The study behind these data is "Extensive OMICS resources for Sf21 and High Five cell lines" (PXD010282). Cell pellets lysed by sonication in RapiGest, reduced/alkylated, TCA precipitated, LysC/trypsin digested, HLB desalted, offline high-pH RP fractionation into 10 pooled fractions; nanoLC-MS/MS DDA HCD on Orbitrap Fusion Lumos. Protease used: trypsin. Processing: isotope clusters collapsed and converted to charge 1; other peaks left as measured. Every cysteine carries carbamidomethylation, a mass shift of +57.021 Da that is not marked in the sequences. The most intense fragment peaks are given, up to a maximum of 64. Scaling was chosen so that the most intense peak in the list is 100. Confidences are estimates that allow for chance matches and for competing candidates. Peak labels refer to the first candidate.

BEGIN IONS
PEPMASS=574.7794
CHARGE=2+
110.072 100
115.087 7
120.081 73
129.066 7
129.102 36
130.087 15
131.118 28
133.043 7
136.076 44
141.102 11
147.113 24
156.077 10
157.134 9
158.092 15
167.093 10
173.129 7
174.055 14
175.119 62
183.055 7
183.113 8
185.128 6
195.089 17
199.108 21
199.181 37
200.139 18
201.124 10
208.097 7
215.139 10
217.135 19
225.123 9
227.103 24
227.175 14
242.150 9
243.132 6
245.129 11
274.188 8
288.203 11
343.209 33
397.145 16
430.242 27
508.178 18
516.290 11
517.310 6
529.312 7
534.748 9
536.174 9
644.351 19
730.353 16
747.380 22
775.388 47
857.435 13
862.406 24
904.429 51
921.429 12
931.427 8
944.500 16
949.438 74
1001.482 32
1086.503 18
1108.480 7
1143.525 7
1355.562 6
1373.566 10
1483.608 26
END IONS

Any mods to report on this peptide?
No, none.

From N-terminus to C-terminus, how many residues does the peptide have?
9 residues in total.

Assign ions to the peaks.
| m/z | ion |
|---|---|
| 175.12 | y1 |
| 288.20 | y2 |
| 516.29 | y4 |
| 644.35 | y5 |
| 775.39 | y6 |
| 904.43 | y7 |
| 1001.48 | y8 |
| 245.13 | b2 |
| 158.09 | y1-NH3 |
| 217.14 | a2 |
| 120.08 | F immonium |

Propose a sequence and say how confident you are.
FPEMQNNLR (confidence 0.99)

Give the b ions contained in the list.
b2.

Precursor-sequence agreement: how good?
With a calculated m/z of 574.7795, the error comes to -0.2 ppm.

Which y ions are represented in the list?
y1, y2, y4, y5, y6, y7 and y8.